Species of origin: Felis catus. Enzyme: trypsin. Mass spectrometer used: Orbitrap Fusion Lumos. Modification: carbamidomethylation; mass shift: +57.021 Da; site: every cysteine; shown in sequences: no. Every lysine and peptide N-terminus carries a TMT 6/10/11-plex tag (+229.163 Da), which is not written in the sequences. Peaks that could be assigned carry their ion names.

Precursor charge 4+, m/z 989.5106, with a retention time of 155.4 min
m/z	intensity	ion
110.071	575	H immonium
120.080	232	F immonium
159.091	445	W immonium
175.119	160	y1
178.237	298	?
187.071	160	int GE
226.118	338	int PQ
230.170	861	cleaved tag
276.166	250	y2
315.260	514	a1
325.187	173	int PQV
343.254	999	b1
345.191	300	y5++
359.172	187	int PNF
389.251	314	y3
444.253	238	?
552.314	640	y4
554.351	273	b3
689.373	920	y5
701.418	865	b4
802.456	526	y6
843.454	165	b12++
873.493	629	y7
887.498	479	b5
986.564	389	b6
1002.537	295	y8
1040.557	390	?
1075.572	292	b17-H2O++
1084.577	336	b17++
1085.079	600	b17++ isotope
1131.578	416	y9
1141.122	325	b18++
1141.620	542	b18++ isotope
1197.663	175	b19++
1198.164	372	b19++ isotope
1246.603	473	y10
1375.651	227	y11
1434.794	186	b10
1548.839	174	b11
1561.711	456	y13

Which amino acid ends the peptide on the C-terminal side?
R, that is, arginine.

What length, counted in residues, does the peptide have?
32 residues.

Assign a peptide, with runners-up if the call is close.
IPNFWVTTFVNHPQVSALLGEEDEEALHYLTR
Posterior probability: 0.99

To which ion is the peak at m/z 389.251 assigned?
The peak at m/z 389.251 comes from y3, that is, the last 3 residues (LTR), charge 1+.

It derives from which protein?
SET nuclear proto-oncogene (SET, A0ABI8AGM5), residues 124 to 155.

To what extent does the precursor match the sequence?
The m/z should be 989.5111 in theory, so the error is -0.6 ppm.

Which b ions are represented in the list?
b1, b3, b4, b5, b6, b10, b11, b12, b17, b18 and b19.